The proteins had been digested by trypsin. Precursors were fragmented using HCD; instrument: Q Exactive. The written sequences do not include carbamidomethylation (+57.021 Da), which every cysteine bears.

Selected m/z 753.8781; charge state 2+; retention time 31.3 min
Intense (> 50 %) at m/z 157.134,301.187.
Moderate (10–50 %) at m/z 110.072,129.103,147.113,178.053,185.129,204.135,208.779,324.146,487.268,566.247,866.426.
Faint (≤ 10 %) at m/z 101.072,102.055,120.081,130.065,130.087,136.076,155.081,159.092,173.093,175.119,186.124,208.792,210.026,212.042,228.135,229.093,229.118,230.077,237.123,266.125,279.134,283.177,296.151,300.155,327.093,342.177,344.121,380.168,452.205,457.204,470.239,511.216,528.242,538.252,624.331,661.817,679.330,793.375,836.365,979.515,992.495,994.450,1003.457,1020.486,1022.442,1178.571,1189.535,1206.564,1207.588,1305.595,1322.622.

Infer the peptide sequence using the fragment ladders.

Precursor m/z = 753.8781, charge = 2+, neutral mass = 1505.742 Da.

Reading from the C-terminal end, the y series starts at water plus a proton (19.018):
y1 147.113: +128.095 = K
y2 204.135: +57.022 = G
y3 301.187: +97.052 = P
y4 487.268: +186.081 = W
y5 624.331: +137.063 = H
y7 866.426: +242.095 = a gap, perhaps N + Q
y8 979.515: +113.089 = L/I
y10 1207.588: +228.073 = perhaps N + N
y11 1322.622: +115.034 = D
Last y ion to MH+: 184.13 = a gap, perhaps A + L/I

b series, read from the N-terminus, beginning at a proton (1.007):
b2 185.129: +184.122 = a gap, perhaps A + L/I
b3 300.155: +115.026 = D
b5 528.242: +228.087 = a gap, perhaps M + P, or N + N
b 1020.486: +492.244 = an unassigned stretch
b 1206.564: +186.078 = W
Last b ion to whole peptide (MH+, less water): 282.17 = an unassigned stretch

The steps fix [gap 184.122]D[gap 228.087]L[gap 242.095]HWPGK, where a mass stands for residues that they leave open. Mass does not tell L from I, so L stands for either.

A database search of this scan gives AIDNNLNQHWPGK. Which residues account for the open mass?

Gap 184.122 -> AI (184.121)
Gap 228.087 -> NN (228.086)
Gap 242.095 -> NQ (242.102)
Total: 1505.738 Da calculated, 1505.742 Da from the precursor.

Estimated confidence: 99%
Peak labels:
- 101.072: imm(Q)
- 110.072: imm(H)
- 129.103: y1-H2O
- 130.087: y1-NH3
- 147.113: y1
- 155.081: internal-PG
- 157.134: a2
- 159.092: imm(W)
- 185.129: b2
- 186.124: y2-H2O
- 204.135: y2
- 228.135: internal-NL
- 229.093: internal-NN
- 229.118: internal-ID
- 230.077: internal-DN
- 266.125: internal-QH
- 283.177: y3-H2O
- 296.151: internal-HW-CO
- 300.155: b3
- 301.187: y3
- 324.146: internal-HW
- 342.177: internal-NNL
- 344.121: internal-DNN
- 380.168: internal-NQH
- 452.205: internal-QHW
- 457.204: internal-IDNN
- 470.239: y4-NH3
- 487.268: y4
- 511.216: b5-NH3
- 528.242: b5
- 566.247: internal-NQHW
- 624.331: y5
- 661.817: y11++
- 866.426: y7
- 979.515: y8
- 992.495: a9
- 1003.457: b9-NH3
- 1020.486: b9
- 1178.571: a10
- 1189.535: b10-NH3
- 1206.564: b10
- 1207.588: y10
- 1305.595: y11-NH3
- 1322.622: y11